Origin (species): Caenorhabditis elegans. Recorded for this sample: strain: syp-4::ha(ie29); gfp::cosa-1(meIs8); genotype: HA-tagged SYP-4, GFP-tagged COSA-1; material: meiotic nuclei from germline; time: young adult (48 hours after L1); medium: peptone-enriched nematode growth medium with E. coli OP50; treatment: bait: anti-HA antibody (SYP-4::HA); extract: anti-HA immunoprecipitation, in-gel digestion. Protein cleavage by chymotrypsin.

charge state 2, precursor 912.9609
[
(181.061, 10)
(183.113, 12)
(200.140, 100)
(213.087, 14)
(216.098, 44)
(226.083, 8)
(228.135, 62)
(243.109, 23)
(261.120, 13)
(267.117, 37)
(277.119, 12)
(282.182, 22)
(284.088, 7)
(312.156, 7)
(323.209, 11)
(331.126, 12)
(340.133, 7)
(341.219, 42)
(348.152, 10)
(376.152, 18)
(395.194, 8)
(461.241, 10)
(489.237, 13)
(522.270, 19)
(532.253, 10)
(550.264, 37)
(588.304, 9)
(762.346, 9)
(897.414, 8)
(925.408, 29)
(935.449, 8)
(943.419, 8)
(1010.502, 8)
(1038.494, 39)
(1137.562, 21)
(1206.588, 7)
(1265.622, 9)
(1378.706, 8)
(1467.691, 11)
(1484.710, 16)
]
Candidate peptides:
- NLLPDVTHPDYIVSQN (90%)
Modifications: none; Chemical formula: C81H125N21O27; Error: +1.0 ppm; Bond coverage: 7 of 15; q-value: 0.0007; Protein's organism: Caenorhabditis elegans; Measured neutral mass: 1823.907 Da; Cleavage: one end was not made by the enzyme
Marked peaks: 200.140: a2, 228.135: b2, 243.109: y2-H2O, 261.120: y2, 312.156: internal-PDV, 323.209: b3-H2O, 331.126: y3-NH3, 341.219: b3, 348.152: y3, 376.152: internal-PDY, 489.237: internal-PDYI, 550.264: internal-PDVTH, 588.304: internal-PDYIV, 935.449: y8, 1265.622: b11, 1378.706: b12, 1467.691: y13-NH3, 1484.710: y13